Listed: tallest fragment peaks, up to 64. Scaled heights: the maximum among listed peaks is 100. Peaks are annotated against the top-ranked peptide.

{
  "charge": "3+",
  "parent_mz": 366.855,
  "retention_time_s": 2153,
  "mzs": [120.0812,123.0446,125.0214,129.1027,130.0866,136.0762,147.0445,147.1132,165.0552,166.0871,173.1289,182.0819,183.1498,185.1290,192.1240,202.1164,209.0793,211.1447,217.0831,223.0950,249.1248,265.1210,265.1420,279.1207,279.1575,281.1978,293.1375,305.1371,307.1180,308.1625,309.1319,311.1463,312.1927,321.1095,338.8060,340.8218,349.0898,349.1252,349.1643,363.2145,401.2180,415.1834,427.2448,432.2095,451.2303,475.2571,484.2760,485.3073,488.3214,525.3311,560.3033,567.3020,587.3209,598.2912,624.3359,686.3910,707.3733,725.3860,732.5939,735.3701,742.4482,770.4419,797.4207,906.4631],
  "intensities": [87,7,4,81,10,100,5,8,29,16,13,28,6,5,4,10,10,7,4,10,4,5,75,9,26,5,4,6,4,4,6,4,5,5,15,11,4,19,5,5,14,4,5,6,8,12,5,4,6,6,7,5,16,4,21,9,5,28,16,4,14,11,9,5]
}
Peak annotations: imm Y = 136.0762, y1 = 182.0819, a7 = 742.4482, y4-CH4SO = 475.2571, b7 = 770.4419, b5 = 560.3033, b4 = 432.2095, y8-CH4SO = 906.4631, b4-NH3 = 415.1834
Sequences that fit:
#1 KTSDKPLM[+15.9949]Y	firm
Formula: C48H79N11O16S; Theoretical neutral mass: 1097.5427 Da; Explained intensity: 21%; Protein: Ubinuclein-2 (UBN2, Q6ZU65); Protein positions: 972-980; Taxon: Homo sapiens; Precursor neutral mass: 1097.543 Da; Residues the ladder does not order: K1-D4, P6-L7

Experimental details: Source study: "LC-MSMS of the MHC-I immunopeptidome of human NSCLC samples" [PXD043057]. Sample organism: Homo sapiens. Sample details: material: lung tumor tissue; clinical group: non-small cell lung carcinoma; extract: MHC class I immunoprecipitation (W6/32), eluted peptides. Protease: none. Which instrument? orbitrap.